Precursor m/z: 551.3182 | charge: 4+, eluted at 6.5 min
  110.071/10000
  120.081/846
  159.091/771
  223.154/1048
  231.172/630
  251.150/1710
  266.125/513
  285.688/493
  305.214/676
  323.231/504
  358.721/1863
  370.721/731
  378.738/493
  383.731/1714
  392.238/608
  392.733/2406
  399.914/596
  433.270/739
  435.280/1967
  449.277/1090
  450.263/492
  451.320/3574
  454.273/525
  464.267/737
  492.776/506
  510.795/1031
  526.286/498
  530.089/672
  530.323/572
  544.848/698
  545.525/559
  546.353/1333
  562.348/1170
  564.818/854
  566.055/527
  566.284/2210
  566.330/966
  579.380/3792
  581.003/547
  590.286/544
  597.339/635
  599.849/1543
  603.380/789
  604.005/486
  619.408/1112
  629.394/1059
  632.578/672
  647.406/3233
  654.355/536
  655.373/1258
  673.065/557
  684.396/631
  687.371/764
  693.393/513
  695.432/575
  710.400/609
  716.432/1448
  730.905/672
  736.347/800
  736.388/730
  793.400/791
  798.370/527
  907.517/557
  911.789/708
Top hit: [TMTpro]-AGLTHIITM[Oxidation]DLHQK[TMTpro] - 80%; [TMTpro]-AGLTHLITM[Oxidation]DLHQK[TMTpro] - 15%
Measured neutral mass: 2201.244 Da
Peaks accounted for, taking the likeliest candidate: immonium H at 110.071; HI-CO internal at 223.154; HI internal at 251.150; HQ internal at 266.125; tag ion at 305.214; y3^2 at 358.721; b5-H2O^2 at 383.731; b5^2 at 392.733; b2 at 433.270; b6^2 at 449.277; y1 at 451.320; y5-NH3^2 at 464.267; b3 at 546.353; y2-NH3 at 562.348; y2 at 579.380; a4 at 619.408; b4-H2O at 629.394; b4 at 647.406; b10^2 at 687.371; y3 at 716.432

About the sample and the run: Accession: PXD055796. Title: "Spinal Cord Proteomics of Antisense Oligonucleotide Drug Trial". Sample origin: Homo sapiens. Experimental condition: run type: fraction series; material: spinal cord tissue; extract: high-pH reversed-phase peptide fraction; fraction: 24. Digested with trypsin. MS2 spectra: HCD, acquired on Orbitrap Astral.